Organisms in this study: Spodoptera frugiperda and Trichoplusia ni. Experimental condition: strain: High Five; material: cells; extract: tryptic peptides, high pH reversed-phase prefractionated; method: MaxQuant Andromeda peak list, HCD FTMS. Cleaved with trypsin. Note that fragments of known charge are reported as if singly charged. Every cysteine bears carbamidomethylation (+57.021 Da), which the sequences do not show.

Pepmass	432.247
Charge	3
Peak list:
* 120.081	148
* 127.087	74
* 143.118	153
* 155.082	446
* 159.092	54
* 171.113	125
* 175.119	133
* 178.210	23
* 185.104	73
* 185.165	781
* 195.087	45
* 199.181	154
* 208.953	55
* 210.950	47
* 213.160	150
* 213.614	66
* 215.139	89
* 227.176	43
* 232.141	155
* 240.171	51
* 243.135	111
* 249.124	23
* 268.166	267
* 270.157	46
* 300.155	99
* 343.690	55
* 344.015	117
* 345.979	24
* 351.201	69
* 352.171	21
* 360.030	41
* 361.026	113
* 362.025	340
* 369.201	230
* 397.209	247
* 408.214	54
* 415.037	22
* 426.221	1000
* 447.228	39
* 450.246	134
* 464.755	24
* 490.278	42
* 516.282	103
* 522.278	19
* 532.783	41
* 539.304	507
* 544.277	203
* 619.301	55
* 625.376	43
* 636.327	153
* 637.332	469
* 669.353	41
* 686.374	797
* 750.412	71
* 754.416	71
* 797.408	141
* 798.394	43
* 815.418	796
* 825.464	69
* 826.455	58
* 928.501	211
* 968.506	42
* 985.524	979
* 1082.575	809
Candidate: VIPGLEFLGHGR
Estimated confidence: confident, 99%
Molecular formula: C60H95N17O15
Calculated mass: 1293.7194 Da
Matched intensity: 79%
Backbone bonds with an ion: 10 of 11
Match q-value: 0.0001
From protein: Solute carrier family 12 member 8 (LOC113496414, A0A7E5VSU9)
Location: 394-405
Organism: Trichoplusia ni
Measured neutral mass: 1293.719 Da
Assignments:
y1: 175.119
y2: 232.141
y3: 369.201
y3++: 185.104
y4: 426.221
y4++: 213.614
y5: 539.304
y5++: 270.157
y6: 686.374
y6++: 343.690
y7: 815.418
y7++: 408.214
y8: 928.501
y8++: 464.755
y9: 985.524
y10: 1082.575
b2: 213.160
y3-NH3: 352.171
y5-NH3: 522.278
y6-NH3: 669.353
y7-H2O: 797.408
y7-NH3: 798.394
y10-H2O++: 532.783
a2: 185.165
PG-CO internal: 127.087
GL-CO internal: 143.118
PG internal: 155.082
GL internal: 171.113
GH internal: 195.087
LE-CO internal: 215.139
LE internal: 243.135
IPG internal: 268.166
GLE internal: 300.155
PGLE internal: 397.209
GLEF internal: 447.228
PGLEF internal: 544.277
imm(F): 120.081